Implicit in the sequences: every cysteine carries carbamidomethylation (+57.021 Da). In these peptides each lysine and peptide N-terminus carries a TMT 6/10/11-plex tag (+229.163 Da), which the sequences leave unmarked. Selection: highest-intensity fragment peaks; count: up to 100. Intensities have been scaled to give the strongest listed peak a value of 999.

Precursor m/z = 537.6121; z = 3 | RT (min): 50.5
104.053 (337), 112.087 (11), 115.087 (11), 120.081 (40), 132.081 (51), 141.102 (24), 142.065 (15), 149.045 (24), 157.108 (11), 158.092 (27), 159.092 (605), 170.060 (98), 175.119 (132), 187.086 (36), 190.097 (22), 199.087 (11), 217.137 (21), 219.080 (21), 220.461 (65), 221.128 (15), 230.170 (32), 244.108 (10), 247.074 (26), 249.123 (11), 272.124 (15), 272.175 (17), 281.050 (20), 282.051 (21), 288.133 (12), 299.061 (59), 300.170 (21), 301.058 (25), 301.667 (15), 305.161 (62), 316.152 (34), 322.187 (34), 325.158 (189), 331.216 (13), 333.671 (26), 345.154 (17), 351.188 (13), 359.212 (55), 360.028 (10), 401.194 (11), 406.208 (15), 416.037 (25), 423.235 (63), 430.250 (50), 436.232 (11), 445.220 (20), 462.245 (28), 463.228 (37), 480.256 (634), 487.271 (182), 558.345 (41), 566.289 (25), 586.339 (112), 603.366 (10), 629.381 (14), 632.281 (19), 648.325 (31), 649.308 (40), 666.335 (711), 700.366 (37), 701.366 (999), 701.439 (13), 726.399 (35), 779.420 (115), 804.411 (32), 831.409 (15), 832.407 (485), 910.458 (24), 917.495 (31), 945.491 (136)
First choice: EAGVDMLWGTFR (confidence 99%)
Modifications: only the fixed ones
Mass error: +1.2 ppm
Backbone bonds with an ion: 11 of 11
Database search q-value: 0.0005
Protein match: Tripartite tricarboxylate transporter substrate binding protein (DQK91_02585, A0A6P1ZQS4)
Protein positions: 237-248
Measured neutral mass: 1609.814 Da
Peak annotations:
- 175.119: y1 +R
- 322.187: y2 +F
- 423.235: y3 +T
- 480.256: y4 +G
- 666.335: y5 +W
- 333.671: y5²⁺
- 779.420: y6 +L
- 910.458: y7 +M
- 359.212: b1 +E
- 430.250: b2 +A
- 487.271: b3 +G
- 586.339: b4 +V
- 701.366: b5 +D
- 832.407: b6 +M
- 945.491: b7 +L
- 157.108: y1-H2O
- 158.092: y1-NH3
- 305.161: y2-NH3
- 406.208: y3-NH3
- 462.245: y4-H2O
- 463.228: y4-NH3
- 648.325: y5-H2O
- 649.308: y5-NH3
- 325.158: y5-NH3²⁺
- 331.216: a1
- 558.345: a4
- 804.411: a6
- 917.495: a7
- 219.080: internal DM-CO
- 221.128: internal TF-CO
- 244.108: internal WG
- 247.074: internal DM
- 249.123: internal TF
- 272.124: internal GVD
- 272.175: internal LW-CO
- 300.170: internal LW
- 345.154: internal WGT
- 104.053: imm M
- 112.087: imm R-NH3
- 120.081: imm F
- 159.092: imm W
- 230.170: whole tag

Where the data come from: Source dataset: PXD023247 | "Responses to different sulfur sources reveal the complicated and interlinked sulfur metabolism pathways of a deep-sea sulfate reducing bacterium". Organism of origin: Oceanidesulfovibrio marinus. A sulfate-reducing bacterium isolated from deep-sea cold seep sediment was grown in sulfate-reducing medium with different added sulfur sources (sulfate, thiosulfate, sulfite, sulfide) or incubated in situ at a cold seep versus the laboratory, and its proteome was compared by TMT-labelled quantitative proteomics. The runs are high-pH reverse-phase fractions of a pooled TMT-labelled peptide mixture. Sample details: run type: fraction series; strain: CS1; material: cells. The enzyme used for digestion was trypsin. MS/MS on Q Exactive Plus, fragmentation by HCD.